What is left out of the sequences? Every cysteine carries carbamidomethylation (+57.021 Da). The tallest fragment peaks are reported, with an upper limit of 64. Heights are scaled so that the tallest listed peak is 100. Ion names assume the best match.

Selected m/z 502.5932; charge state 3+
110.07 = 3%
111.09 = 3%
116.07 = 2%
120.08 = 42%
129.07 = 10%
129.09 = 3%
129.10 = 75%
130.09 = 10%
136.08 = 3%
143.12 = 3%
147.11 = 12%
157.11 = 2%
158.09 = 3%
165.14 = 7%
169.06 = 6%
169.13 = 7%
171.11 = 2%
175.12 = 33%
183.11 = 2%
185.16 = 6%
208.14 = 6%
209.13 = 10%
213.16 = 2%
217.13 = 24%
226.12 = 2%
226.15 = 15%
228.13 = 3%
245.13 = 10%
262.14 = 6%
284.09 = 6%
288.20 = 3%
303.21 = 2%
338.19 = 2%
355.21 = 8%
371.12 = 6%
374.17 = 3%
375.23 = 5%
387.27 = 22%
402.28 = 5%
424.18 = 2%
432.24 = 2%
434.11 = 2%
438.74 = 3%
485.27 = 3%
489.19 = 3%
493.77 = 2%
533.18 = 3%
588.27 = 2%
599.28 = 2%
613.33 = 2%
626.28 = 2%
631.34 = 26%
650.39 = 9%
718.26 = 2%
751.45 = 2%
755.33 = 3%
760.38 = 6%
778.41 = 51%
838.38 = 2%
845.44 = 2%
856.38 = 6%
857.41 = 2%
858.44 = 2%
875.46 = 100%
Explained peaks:
F immonium	120.08
y_1-H2O	129.10
y_1-NH3	130.09
y_1	147.11
b_2	169.06
b_3	284.09
y_2	303.21
b_4	371.12
y_3	402.28
b_6	626.28
y_5	650.39
y_6	751.45
b_7	755.33
b_8-H2O	838.38
b_8	856.38
Sequences that fit:
1. [-17.0265]-QGDSVRETFTVRK, 99%
Modified residues: cyclisation to pyroglutamate on the N-terminus; Molecular formula: C64H104N20O22; Calculated monoisotopic mass: 1504.7634 Da; Precursor mass error: -3.7 ppm; Intensity explained: 31%; Bond coverage: 9 of 12; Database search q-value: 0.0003; Neutral mass: 1504.758 Da; Order taken from the database: Q1-G2, V5-R6, F9-T10
Probably mixed in: KPFEDVIR [z=2] - y_1 175.12, b_2 226.15, y_2 288.20, y_3 387.27, y_5 631.34, y_6 778.41, y_7 875.46

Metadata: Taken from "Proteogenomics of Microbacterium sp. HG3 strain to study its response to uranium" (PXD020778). The specimen is from Microbacterium sp. Recorded for this sample: strain: HG3. The digestion used trypsin. MS instrument: Q Exactive HF.